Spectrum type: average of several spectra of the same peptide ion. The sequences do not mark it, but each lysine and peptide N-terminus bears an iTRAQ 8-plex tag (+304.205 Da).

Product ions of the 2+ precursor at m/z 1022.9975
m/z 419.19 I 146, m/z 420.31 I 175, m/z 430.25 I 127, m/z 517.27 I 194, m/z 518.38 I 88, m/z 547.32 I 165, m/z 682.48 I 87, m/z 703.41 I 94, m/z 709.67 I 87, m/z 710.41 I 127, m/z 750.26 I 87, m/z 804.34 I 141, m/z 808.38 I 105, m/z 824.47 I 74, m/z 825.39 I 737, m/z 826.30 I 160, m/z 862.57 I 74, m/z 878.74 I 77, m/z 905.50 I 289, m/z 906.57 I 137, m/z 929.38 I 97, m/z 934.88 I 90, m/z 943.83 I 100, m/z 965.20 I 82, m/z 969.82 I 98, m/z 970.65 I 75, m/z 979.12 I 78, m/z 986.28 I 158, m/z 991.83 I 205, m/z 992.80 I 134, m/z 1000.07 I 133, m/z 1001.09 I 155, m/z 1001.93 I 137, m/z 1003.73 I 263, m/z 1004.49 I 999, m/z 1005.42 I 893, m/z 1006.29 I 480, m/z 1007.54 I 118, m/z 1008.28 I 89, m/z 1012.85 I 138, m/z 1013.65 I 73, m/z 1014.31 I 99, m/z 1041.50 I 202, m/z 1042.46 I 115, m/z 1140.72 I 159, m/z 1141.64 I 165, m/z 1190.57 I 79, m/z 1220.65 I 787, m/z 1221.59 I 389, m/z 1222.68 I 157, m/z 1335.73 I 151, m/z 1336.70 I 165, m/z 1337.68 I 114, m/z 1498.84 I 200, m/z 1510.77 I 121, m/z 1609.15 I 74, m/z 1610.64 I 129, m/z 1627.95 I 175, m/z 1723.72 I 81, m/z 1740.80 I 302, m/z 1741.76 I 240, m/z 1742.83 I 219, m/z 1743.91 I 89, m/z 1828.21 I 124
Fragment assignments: 419.19: b1, 430.25: y4, 517.27: y5, 518.38: y5 iso1, 547.32: b2, 682.48: a3, 703.41: y6, 710.41: b3, 804.34: y7, 808.38: b4-NH3, 825.39: b4, 826.30: b4 iso1, 905.50: y8, 906.57: y8 iso1, 1004.49: y9, 1014.31: parent-H2O++, 1041.50: b6, 1042.46: b6 iso1, 1220.65: y11, 1221.59: y11 iso1, 1335.73: y12, 1498.84: y13, 1510.77: b10-H2O
Possible identities: {"NQYDTDVTTWSPTGR": "99%"}
PTMs: only the fixed ones | Calculated monoisotopic mass: 2043.9805 Da | Share of listed intensity explained: 47% | Order not shown by the fragments: T5-D6, P12-R15

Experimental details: Taxonomy: Arabidopsis thaliana. Fragment ions were generated by CID. Expect fragment mass errors of up to 0.5 m/z.